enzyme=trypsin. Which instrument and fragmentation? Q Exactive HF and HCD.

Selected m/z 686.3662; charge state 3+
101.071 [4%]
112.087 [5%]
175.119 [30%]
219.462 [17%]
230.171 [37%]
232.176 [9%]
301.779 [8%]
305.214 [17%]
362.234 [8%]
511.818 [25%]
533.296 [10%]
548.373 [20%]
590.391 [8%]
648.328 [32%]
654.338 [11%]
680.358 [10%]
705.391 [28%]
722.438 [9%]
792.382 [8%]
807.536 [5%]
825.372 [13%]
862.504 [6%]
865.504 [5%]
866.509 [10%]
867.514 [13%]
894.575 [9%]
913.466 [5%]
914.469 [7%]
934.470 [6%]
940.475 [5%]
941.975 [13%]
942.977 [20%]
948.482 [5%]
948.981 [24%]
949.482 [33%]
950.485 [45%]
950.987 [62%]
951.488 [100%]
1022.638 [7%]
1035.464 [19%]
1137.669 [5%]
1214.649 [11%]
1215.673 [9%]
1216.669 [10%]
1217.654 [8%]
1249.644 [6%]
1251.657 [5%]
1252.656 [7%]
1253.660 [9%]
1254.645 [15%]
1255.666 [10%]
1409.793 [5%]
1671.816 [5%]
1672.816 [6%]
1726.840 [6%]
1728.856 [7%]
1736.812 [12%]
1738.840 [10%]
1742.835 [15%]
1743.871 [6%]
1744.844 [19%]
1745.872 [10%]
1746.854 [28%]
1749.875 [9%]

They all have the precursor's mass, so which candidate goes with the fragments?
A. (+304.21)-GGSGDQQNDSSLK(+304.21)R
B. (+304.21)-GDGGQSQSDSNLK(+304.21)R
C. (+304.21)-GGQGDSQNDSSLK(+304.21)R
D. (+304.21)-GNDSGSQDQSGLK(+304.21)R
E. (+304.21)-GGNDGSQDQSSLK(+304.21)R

Chosen: E ((+304.21)-GGNDGSQDQSSLK(+304.21)R).

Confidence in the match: firm, 99%
Ions assigned: [(101.071, "imm. Q"), (112.087, "imm. R-17"), (175.119, "y(1)"), (305.214, "tag ion"), (362.234, "b(1)"), (511.818, "y(6)^2+"), (533.296, "b(3)"), (590.391, "y(2)-17"), (648.328, "b(4)"), (680.358, "parent-18^3+"), (705.391, "y(10)^2+"), (792.382, "b(6)"), (807.536, "y(4)"), (894.575, "y(5)"), (941.975, "b(13)^2+"), (1022.638, "y(6)"), (1035.464, "b(8)"), (1137.669, "y(7)"), (1409.793, "y(10)")]